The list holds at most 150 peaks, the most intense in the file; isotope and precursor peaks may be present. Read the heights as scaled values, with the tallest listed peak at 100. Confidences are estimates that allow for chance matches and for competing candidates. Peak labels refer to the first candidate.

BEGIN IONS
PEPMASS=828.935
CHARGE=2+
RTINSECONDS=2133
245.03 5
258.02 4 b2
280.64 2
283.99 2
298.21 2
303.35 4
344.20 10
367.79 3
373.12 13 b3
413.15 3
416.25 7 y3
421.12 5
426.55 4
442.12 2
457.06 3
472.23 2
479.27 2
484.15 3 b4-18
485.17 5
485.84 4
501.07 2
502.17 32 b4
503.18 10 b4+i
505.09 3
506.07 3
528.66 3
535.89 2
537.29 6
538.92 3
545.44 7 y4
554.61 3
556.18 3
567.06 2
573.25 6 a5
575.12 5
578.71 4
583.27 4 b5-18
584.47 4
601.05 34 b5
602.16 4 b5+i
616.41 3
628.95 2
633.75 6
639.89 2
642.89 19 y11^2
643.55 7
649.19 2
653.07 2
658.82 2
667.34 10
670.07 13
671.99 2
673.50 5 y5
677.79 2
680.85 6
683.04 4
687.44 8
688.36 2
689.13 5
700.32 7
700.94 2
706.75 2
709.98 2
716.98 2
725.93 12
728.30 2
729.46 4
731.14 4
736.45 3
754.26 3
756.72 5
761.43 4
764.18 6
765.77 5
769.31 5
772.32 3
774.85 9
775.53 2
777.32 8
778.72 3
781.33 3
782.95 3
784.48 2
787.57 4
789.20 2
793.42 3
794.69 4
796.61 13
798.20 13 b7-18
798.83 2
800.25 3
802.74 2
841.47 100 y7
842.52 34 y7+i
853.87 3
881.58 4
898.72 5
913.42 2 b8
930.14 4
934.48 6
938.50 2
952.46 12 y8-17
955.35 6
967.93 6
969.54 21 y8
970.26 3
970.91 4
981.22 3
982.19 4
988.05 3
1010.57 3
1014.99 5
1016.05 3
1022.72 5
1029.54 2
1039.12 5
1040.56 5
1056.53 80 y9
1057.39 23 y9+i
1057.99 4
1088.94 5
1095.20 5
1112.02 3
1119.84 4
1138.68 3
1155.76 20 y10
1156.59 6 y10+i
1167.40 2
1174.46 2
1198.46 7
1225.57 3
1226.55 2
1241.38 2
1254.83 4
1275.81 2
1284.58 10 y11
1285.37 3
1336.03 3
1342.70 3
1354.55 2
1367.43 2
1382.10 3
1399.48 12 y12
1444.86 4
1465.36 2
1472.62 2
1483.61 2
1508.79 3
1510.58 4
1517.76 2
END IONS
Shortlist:
1. [+57.0215]-SLDEVSQPAQELKR (confidence 85%)
Share of listed intensity explained: 50%
Cleavages seen: 10 of 13
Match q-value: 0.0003
Taxon: Mus musculus
Observed mass: 1655.855 Da

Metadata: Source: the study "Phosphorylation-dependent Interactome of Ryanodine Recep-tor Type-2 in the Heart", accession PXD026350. Species sampled: Mus musculus. The study maps proteins that bind the cardiac ryanodine receptor RyR2 in mouse ventricles and asks how phosphorylation at serine 2814 changes these interactions. Wild-type ventricular lysates were pulled down with anti-RyR2 antibody, IgG isotype control or beads only. Parallel anti-RyR2 pull-downs were done from wild-type, S2814A (non-phosphorylatable) and S2814D (phosphomimetic) knock-in mice. The sample: material: heart ventricle lysate. For digestion, trypsin was used. MS instrument: LTQ Orbitrap Discovery | fragmentation: CID. Expect fragment mass errors of up to 0.5 m/z.